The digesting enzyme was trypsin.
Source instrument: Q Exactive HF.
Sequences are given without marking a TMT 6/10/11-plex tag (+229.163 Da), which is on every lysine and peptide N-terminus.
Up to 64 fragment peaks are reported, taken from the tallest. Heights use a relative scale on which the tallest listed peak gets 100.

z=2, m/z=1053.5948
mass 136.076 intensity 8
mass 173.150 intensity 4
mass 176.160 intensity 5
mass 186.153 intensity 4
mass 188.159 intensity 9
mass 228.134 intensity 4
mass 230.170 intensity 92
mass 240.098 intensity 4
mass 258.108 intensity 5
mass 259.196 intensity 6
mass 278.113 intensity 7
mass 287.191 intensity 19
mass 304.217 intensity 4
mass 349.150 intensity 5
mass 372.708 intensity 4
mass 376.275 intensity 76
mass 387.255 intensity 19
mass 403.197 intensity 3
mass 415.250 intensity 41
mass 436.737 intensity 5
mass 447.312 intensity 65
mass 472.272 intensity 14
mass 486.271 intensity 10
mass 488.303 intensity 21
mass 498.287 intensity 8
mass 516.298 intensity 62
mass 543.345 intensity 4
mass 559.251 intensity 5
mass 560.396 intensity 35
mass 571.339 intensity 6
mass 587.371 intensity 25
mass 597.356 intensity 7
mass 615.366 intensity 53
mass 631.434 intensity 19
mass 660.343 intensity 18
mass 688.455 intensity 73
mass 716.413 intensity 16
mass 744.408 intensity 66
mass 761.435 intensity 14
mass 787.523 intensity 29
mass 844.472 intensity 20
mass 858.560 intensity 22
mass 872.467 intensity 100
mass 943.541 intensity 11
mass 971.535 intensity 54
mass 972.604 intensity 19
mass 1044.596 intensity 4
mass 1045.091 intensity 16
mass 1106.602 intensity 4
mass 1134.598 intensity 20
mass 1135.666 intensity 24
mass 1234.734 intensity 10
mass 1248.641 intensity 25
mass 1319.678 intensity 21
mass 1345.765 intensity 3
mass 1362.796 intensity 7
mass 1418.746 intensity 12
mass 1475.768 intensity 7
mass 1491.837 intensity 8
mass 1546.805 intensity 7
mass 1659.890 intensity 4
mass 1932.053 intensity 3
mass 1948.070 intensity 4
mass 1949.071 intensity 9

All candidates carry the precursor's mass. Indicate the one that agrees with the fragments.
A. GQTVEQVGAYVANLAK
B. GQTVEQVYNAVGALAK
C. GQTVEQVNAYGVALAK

B, GQTVEQVYNAVGALAK.

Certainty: 99%
Matched peaks: 136.076: imm Y, 228.134: internal QV, 230.170: tag ion, 240.098: internal EQ-H2O, 258.108: internal EQ, 259.196: a1, 278.113: internal YN, 287.191: b1, 349.150: internal YNA, 376.275: y1, 387.255: a2, 415.250: b2, 447.312: y2, 488.303: a3, 498.287: b3-H2O, 516.298: b3, 560.396: y3, 587.371: a4, 597.356: b4-H2O, 615.366: b4, 631.434: y4, 688.455: y5, 716.413: a5, 744.408: b5, 787.523: y6, 844.472: a6, 858.560: y7, 872.467: b6, 943.541: a7, 971.535: b7, 972.604: y8, 1044.596: precursor-H2O²⁺, 1045.091: precursor-NH3²⁺, 1106.602: a8, 1134.598: b8, 1135.666: y9, 1234.734: y10, 1248.641: b9, 1319.678: b10, 1345.765: y11-NH3, 1362.796: y11, 1418.746: b11, 1475.768: b12, 1491.837: y12, 1546.805: b13, 1659.890: b14